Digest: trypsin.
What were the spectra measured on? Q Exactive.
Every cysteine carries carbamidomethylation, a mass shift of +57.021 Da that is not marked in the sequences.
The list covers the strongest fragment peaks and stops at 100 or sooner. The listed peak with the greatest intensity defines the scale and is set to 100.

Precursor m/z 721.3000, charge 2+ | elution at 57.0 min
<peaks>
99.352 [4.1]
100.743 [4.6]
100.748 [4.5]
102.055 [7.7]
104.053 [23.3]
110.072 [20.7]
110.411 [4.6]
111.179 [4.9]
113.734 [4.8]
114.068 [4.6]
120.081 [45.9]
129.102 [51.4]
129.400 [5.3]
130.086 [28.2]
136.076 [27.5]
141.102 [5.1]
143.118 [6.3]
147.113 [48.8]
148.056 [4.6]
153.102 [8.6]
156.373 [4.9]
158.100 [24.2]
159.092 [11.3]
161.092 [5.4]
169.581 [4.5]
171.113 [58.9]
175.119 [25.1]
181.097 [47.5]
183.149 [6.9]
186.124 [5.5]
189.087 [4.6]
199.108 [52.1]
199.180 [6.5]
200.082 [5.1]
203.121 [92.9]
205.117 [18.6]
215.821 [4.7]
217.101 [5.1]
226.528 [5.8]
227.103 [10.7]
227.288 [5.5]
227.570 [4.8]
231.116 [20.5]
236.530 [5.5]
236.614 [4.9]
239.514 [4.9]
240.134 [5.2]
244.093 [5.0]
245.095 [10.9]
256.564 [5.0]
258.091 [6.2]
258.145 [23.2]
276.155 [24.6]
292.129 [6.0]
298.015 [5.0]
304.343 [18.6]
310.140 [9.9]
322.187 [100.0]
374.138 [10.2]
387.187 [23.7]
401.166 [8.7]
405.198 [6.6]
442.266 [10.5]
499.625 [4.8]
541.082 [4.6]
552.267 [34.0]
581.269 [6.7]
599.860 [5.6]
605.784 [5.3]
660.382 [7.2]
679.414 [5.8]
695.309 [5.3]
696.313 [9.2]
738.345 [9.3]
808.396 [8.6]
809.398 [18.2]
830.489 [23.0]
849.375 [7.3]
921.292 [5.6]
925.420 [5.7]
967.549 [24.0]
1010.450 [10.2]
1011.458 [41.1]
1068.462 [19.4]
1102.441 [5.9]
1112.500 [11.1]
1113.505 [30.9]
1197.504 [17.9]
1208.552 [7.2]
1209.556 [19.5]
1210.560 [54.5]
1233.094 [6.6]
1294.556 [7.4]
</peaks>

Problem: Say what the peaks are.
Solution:
y1 147.113
y2 276.155
y3 405.198
y4 552.267
y5 738.345
y8 1068.462
y9 1197.504
y10 1294.556
b2 245.095
b3 374.138
y1-H2O 129.102
y1-NH3 130.086
y2-H2O 258.145
y3-H2O 387.187
y6-NH3 849.375
b2-CH4SO 181.097
b3-CH4SO 310.140
b9-CH4SO 1102.441
a2 217.101
immonium E 102.055
immonium M 104.053
immonium F 120.081
immonium W 159.092

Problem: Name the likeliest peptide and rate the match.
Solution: M[Oxidation]PESDQWFEEK - 99%

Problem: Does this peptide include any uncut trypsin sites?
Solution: Zero.